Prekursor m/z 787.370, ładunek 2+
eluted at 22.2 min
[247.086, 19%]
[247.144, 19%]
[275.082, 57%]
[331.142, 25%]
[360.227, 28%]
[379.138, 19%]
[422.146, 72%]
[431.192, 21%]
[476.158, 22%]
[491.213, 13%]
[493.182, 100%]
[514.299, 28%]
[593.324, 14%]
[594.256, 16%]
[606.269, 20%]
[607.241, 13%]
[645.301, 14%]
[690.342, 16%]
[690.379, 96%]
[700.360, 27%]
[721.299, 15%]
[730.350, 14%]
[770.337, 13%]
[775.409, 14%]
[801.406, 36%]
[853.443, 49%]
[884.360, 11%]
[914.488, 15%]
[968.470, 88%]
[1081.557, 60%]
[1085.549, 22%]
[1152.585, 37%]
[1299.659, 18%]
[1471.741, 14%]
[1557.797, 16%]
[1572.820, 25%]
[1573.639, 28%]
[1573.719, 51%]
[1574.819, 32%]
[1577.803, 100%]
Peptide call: NC[+57.0215]FALDYPAFDIK - near certain, 99%
Modified residues: carbamidomethylation on C2
Calculated monoisotopic mass: 1572.7283 Da
Explained intensity: 55%
Taxon: Akkermansia muciniphila
Identified fragments:
[247.086, 19%] = a2
[247.144, 19%] = ?
[275.082, 57%] = b2
[331.142, 25%] = ?
[360.227, 28%] = ?
[379.138, 19%] = ?
[422.146, 72%] = b3
[431.192, 21%] = internal PAFD
[476.158, 22%] = b4-NH3
[491.213, 13%] = ?
[493.182, 100%] = b4
[514.299, 28%] = ?
[593.324, 14%] = y5
[594.256, 16%] = ?
[606.269, 20%] = b5
[607.241, 13%] = ?
[645.301, 14%] = ?
[690.342, 16%] = ?
[690.379, 96%] = y6
[700.360, 27%] = ?
[721.299, 15%] = b6
[730.350, 14%] = y12(2+)
[770.337, 13%] = ?
[775.409, 14%] = ?
[801.406, 36%] = ?
[853.443, 49%] = y7
[884.360, 11%] = b7
[914.488, 15%] = ?
[968.470, 88%] = y8
[1081.557, 60%] = y9
[1085.549, 22%] = ?
[1152.585, 37%] = y10
[1299.659, 18%] = y11
[1471.741, 14%] = ?
[1557.797, 16%] = ?
[1572.820, 25%] = ?
[1573.639, 28%] = ?
[1573.719, 51%] = ?
[1574.819, 32%] = ?
[1577.803, 100%] = ?

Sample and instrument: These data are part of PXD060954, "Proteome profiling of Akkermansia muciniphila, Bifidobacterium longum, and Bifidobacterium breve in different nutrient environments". The sample under study is from Akkermansia muciniphila ATCC BAA-835. Sample details: strain: ATCC BAA-835; treatment: monoculture; medium: BHI base medium; material: cell pellet; time: 24 h. The enzyme used for digestion was trypsin. Source instrument: timsTOF Pro.